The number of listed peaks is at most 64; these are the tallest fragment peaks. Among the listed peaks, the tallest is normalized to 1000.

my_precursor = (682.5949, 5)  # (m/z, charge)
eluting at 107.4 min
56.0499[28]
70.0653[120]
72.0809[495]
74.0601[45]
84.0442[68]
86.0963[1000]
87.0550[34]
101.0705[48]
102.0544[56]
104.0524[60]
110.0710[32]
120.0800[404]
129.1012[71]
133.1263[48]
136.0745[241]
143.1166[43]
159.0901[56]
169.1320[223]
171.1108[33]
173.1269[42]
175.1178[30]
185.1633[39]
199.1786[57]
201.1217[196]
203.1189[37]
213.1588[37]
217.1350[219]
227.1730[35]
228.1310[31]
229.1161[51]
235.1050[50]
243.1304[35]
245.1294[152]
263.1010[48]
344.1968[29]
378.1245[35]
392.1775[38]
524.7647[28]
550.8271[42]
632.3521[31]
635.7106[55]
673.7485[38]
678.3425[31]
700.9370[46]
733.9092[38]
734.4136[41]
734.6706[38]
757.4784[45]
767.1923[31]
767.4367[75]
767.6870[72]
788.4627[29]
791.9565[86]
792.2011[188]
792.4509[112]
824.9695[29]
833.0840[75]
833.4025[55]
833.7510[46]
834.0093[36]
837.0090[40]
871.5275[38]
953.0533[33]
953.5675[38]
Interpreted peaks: 86.0963 (immonium L/I) | 72.0809 (immonium V) | 120.0800 (immonium F) | 136.0745 (immonium Y) | 217.1350 (a2) | 201.1217 (int(DI-CO)) | 245.1294 (b2) | 70.0653 (immonium P) | 84.0442 (immonium E-H2O) | 104.0524 (immonium M) | 199.1786 (int(II-CO)) | 102.0544 (immonium E) | 635.7106 (y15+++) | 229.1161 (int(DI)) | 235.1050 (int(AY)) | 700.9370 (y11++) | 757.4784 (y12++) | 143.1166 (int(AV-CO)) | 185.1633 (int(VL-CO)) | 392.1775 (int(LYD)) | 871.5275 (y14++) | 213.1588 (int(VL)) | 243.1304 (int(EI)) | 227.1730 (int(II)) | 87.0550 (immonium N) | 953.0533 (y15++) | 171.1108 (int(AV)) | 175.1178 (y1) | 344.1968 (b3)
Peptide: LMVMEIRNAYAVLYDIILKNFEKLKKPR [probable]
PTMs: none
Monoisotopic mass: 3407.9189 Da
Precursor mass error: +5.6 ppm
Intensity explained: 66%
Protein: Proteasome activator complex subunit 1 (PSME1, Q06323)
Location: 214-241
Protein's organism: Homo sapiens
Neutral mass: 3407.938 Da

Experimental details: The specimen is from Homo sapiens. The protease here was trypsin. Fragmented by HCD.